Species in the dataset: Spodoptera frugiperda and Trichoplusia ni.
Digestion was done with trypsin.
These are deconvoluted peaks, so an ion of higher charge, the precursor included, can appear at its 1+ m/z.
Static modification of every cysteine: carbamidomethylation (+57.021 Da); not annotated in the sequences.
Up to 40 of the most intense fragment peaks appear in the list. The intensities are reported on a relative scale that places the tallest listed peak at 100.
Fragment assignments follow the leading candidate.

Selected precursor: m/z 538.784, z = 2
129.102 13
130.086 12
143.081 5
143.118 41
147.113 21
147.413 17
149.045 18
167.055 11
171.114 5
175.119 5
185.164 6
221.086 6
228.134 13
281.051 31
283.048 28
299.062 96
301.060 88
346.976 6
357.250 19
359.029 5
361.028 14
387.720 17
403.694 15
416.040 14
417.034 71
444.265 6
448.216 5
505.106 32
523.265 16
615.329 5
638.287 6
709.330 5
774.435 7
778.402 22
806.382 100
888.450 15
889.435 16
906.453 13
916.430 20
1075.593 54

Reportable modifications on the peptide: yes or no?
The answer is no.

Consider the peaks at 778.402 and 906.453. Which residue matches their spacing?
The gap comes to 128.051. The residue that fits is glutamine (Q), residue mass 128.059.

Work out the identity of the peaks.
y1-H2O 129.102, y1-NH3 130.086, a2 143.118, y1 147.113, b2 171.114, y3 357.250, y5 615.329, y6 778.402, y7-H2O 888.450, y7-NH3 889.435, y7 906.453

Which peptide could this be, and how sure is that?
GIQYEEPIK
Estimated probability: 99%

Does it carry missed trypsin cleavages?
No missed sites.

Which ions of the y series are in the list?
y1, y3, y5, y6 and y7.